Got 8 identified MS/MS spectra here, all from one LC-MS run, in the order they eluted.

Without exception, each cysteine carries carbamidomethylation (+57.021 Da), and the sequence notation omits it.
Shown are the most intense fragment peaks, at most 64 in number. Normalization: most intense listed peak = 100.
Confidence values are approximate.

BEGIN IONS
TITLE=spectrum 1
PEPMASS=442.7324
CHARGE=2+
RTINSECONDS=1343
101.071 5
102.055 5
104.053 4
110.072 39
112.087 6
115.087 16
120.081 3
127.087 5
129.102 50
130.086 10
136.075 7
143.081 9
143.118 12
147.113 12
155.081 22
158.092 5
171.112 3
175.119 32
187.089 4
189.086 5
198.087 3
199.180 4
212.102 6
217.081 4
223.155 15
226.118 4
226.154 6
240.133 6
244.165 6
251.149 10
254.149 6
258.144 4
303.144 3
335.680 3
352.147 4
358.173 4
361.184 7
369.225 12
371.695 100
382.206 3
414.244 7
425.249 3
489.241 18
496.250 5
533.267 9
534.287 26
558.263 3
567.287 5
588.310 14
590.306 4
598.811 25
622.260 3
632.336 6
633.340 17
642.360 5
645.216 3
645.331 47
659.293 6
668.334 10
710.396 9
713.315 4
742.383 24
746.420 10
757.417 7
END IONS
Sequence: AAPGVQGER
Confidence in the match: very high, 99%
Not ruled out: none found
Formula: C36H61N13O13 | Calculated monoisotopic mass: 883.4512 Da | From protein: Proline-rich transmembrane protein 3 (Prrt3, Q6PE13) | Measured neutral mass: 883.450 Da | Residues the ladder does not order: G7-E8
Fragment matches:
immonium Q	101.071
immonium E	102.055
immonium R-NH3	112.087
a(2)	115.087
b(2)	143.081
y(1)-NH3	158.092
y(1)	175.119
int APG	226.118
b(3)	240.133
int PGV	254.149
y(3)	361.184
y(7)++	371.695
int PGVQ	382.206
y(4)	489.241
y(5)	588.310
y(6)	645.331
y(7)	742.383

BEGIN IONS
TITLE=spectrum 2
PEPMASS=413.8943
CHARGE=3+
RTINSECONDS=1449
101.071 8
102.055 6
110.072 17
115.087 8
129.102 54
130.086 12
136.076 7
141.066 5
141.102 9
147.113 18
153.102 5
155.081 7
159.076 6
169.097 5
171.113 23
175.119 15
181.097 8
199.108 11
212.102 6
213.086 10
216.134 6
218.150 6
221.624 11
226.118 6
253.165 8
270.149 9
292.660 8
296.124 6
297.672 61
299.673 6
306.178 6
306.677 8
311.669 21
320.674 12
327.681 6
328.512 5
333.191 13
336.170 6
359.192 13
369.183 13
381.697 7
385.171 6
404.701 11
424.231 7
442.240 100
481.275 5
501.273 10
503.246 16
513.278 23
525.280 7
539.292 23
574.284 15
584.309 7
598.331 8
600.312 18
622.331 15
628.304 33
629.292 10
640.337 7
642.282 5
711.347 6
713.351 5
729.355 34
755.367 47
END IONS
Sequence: LKAAQGPAGSPDK
Confidence in the match: high, 90%
Not ruled out: none found
Formula: C53H90N16O18 | Calculated monoisotopic mass: 1238.6619 Da | From protein: SRC kinase signaling inhibitor 1 (Srcin1, Q9QWI6) | Measured neutral mass: 1238.661 Da | Residues the ladder does not order: L1-G6, G9-S10, P11-D12
Fragment matches:
immonium Q	101.071
y(1)-H2O	129.102
y(1)-NH3	130.086
y(1)	147.113
y(7)++	336.170
y(3)	359.192
y(5)	503.246
y(6)	574.284

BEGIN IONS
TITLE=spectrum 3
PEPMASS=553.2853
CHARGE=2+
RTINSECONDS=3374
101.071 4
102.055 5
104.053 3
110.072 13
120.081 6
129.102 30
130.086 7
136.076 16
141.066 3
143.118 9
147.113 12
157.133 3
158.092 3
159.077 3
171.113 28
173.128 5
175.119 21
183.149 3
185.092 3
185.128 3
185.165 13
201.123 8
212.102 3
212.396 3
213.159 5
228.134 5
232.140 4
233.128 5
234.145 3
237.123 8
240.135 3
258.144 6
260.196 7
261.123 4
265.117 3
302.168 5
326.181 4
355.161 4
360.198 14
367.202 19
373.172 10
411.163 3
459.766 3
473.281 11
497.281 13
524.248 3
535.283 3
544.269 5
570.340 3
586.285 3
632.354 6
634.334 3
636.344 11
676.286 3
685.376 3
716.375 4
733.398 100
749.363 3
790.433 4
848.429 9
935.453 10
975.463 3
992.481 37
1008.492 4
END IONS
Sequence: IGSDPYLGQR
Confidence in the match: very high, 99%
Not ruled out: none found
Formula: C48H76N14O16 | Calculated monoisotopic mass: 1104.5564 Da | From protein: Voltage-dependent N-type calcium channel subunit alpha-1B (Cacna1b, O55017) | Measured neutral mass: 1104.556 Da | Residues the ladder does not order: G8-Q9
Fragment matches:
immonium Q	101.071
immonium Y	136.076
a(2)	143.118
y(1)-NH3	158.092
b(2)	171.113
y(1)	175.119
int PY-CO	233.128
b(3)-H2O	240.135
b(3)	258.144
int PY	261.123
b(4)-H2O	355.161
y(3)	360.198
y(6)++	367.202
b(4)	373.172
y(4)	473.281
y(5)	636.344
y(6)-NH3	716.375
y(6)	733.398
y(7)	848.429
y(8)	935.453
y(9)-NH3	975.463
y(9)	992.481

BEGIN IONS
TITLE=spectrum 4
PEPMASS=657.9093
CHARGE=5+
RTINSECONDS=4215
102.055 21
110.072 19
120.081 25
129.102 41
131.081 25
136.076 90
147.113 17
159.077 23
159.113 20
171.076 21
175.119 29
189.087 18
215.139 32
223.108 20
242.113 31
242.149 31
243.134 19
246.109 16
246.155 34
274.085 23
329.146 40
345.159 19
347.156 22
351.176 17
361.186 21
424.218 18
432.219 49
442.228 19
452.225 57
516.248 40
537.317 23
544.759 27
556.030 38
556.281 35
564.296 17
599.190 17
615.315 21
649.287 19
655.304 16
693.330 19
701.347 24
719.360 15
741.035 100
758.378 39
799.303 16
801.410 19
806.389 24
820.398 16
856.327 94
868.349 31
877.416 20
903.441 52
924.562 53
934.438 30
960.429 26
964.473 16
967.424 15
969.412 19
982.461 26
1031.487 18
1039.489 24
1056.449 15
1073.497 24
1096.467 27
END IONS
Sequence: NETHGQGSGVEILENRPYTDGPGGSGQYTHK
Confidence in the match: high, 90%
Not ruled out: none found
Formula: C138H209N43O51 | Calculated monoisotopic mass: 3284.5083 Da | From protein: Membrane-associated phosphatidylinositol transfer protein 2 (Pitpnm2, Q6ZPQ6) | Measured neutral mass: 3284.510 Da | Residues the ladder does not order: N1-G9, E14-D20, S25-H30
Fragment matches:
immonium E	102.055
immonium H	110.072
y(1)-H2O	129.102
immonium Y	136.076
y(1)	147.113
y(10)++	516.248
y(11)++	544.759
y(18)+++	655.304
y(7)	820.398
b(9)	868.349
y(8)	877.416
y(9)	934.438
b(10)	967.424
y(10)	1031.487
b(11)	1096.467

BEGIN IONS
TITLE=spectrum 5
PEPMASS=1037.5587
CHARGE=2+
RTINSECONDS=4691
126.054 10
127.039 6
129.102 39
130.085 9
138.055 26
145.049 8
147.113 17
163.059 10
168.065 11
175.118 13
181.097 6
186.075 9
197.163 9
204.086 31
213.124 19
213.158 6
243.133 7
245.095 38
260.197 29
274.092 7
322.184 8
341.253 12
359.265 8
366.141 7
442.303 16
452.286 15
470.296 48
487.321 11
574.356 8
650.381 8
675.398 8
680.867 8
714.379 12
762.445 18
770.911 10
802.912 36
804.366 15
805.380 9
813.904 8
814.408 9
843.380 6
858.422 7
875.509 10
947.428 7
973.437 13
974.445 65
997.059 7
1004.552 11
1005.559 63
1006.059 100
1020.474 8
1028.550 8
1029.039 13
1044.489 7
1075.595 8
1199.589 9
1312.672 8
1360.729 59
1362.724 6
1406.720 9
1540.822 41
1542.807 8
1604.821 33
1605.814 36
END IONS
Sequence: KVLEPM[Oxidation]PSTAEISTSGAVLK
Confidence in the match: very high, 99%
Not ruled out: none found
Formula: C90H156N22O31S | Calculated monoisotopic mass: 2073.1028 Da | From protein: Contactin-1 (Cntn1, P12960) | Measured neutral mass: 2073.103 Da | Residues the ladder does not order: K1-L3, P5-M6, P7-T9, G16-A17
Fragment matches:
y(1)-H2O	129.102
y(1)-NH3	130.085
y(1)	147.113
y(2)	260.197
b(3)	341.253
y(3)	359.265
a(4)	442.303
b(4)-H2O	452.286
b(4)	470.296
y(5)	487.321
y(6)	574.356
b(6)-CH4SO	650.381
y(7)	675.398
y(14)++	680.867
b(6)	714.379
y(8)	762.445
y(16)-CH4SO++	770.911
y(16)++	802.912
b(16)-H2O++	813.904
b(16)-NH3++	814.408
b(17)++	858.422
y(9)	875.509
y(10)	1004.552
precursor-CH4SO++	1005.559
precursor-CH4SO++ 13C	1006.059
precursor-H2O++	1028.550
precursor-NH3++	1029.039
y(11)	1075.595
b(11)	1199.589
b(12)	1312.672
y(14)	1360.729
y(16)-CH4SO	1540.822
y(16)	1604.821
y(16) 13C	1605.814

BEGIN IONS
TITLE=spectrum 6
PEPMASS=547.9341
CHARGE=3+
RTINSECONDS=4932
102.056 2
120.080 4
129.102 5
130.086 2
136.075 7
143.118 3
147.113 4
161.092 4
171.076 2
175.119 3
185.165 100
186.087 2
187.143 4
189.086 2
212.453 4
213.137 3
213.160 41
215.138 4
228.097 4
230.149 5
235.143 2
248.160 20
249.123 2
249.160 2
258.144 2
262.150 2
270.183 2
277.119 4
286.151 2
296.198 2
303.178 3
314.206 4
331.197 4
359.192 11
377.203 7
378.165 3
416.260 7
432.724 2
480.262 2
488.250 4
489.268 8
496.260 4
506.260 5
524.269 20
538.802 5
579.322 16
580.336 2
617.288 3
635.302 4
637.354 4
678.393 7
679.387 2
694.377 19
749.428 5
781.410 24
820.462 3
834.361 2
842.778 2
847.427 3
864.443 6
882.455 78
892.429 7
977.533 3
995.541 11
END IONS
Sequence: GQNTYEEAAVYIQR
Confidence in the match: high, 90%
Not ruled out: none found
Formula: C71H108N20O25 | Calculated monoisotopic mass: 1640.7794 Da | From protein: Guanine nucleotide-binding protein G(z) subunit alpha (Gnaz, O70443) | Measured neutral mass: 1640.780 Da | Residues the ladder does not order: G1-Q2, N3-E7
Fragment matches:
immonium E	102.056
immonium Y	136.075
y(1)	175.119
b(2)	186.087
y(2)-NH3	286.151
y(2)	303.178
y(3)	416.260
y(4)	579.322
y(5)	678.393
y(6)	749.428
y(7)	820.462
Further peaks fit a co-eluting peptide: VLTSGIFETK/2 at m/z 547.81, with y(1) 147.113, b(2) 213.160, y(2) 248.160, b(3) 314.206, y(3) 377.203, y(4) 524.269, y(5) 637.354, y(6) 694.377, y(7) 781.410, y(8) 882.455, y(9) 995.541

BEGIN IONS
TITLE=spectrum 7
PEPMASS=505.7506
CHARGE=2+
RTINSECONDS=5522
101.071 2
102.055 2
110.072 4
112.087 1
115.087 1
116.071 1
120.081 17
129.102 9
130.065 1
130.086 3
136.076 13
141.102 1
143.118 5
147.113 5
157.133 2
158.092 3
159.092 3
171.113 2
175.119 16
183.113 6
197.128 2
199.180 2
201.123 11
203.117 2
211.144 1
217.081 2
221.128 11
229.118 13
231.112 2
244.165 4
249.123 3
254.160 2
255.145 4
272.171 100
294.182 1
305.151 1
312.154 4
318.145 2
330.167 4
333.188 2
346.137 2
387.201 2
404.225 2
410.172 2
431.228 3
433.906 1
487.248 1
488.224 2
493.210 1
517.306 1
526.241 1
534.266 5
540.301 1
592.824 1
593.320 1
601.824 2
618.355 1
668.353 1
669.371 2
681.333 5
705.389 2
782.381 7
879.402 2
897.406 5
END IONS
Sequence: LDTFFDPR
Confidence in the match: very high, 99%
Not ruled out: none found
Formula: C47H67N11O14 | Calculated monoisotopic mass: 1009.4869 Da | From protein: BMP/retinoic acid-inducible neural-specific protein 1 (Brinp1, Q920P3) | Measured neutral mass: 1009.487 Da | Residues the ladder does not order: none
Fragment matches:
immonium R-NH3	112.087
immonium F	120.081
y(1)-NH3	158.092
y(1)	175.119
a(2)	201.123
int DT	217.081
int TF-CO	221.128
b(2)	229.118
int TF-H2O	231.112
int TF	249.123
y(2)-H2O	254.160
y(2)-NH3	255.145
y(2)	272.171
b(3)-H2O	312.154
b(3)	330.167
y(3)	387.201
int FFD	410.172
y(4)	534.266
y(5)	681.333
y(6)	782.381
y(7)-H2O	879.402
y(7)	897.406

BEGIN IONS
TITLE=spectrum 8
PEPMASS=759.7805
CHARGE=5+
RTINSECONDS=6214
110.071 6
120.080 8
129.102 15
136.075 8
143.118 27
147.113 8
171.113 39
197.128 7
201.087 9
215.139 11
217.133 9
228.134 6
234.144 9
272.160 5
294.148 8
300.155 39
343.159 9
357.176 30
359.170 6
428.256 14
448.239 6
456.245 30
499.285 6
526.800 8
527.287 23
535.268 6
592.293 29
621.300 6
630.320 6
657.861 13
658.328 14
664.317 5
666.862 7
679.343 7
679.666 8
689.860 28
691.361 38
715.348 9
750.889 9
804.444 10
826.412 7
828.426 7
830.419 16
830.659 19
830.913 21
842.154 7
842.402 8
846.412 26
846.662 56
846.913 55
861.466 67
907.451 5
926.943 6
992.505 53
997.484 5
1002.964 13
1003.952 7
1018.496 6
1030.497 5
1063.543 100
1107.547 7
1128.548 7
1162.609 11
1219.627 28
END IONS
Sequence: VAEIPFNSTNKYQLSIHETEDPNDNRYLLVM[Oxidation]K
Confidence in the match: high, 90%
Not ruled out: none found
Formula: C167H260N44O55S | Calculated monoisotopic mass: 3793.8621 Da | From protein: Sodium/potassium-transporting ATPase subunit alpha-3 (Atp1a3, Q6PIC6) | Measured neutral mass: 3793.866 Da | Residues the ladder does not order: V1-A2, I4-H17, E18-D21, P22-D24, N25-V30
Fragment matches:
immonium H	110.071
immonium F	120.080
y(1)-H2O	129.102
immonium Y	136.075
a(2)	143.118
y(1)	147.113
b(2)	171.113
a(3)	272.160
y(2)	294.148
b(3)	300.155
int PFN	359.170
y(8)++	526.800
y(11)-CH4SO++	657.861
y(11)++	689.860
y(15)++	926.943
Further peaks fit a co-eluting peptide: ADIGVAMGIVGSDVSK/2 at m/z 759.90, with y(2) 234.144, b(4) 357.176, y(4) 448.239, b(5) 456.245, y(6) 592.293, b(7) 658.328, y(7) 691.361, b(8) 715.348, y(8) 804.444, b(9) 828.426, y(9) 861.466, y(10) 992.505, y(11) 1063.543, y(12) 1162.609, y(13) 1219.627

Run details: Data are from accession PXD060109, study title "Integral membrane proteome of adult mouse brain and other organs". The analysed material came from Mus musculus. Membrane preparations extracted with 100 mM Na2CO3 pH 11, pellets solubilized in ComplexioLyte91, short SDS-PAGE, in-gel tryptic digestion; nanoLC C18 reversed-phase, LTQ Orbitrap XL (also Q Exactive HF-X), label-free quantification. Sample details: genotype: wild type; material: forebrain; extract: integral membrane fraction (carbonate-extracted); time: adult. Proteins were digested with trypsin.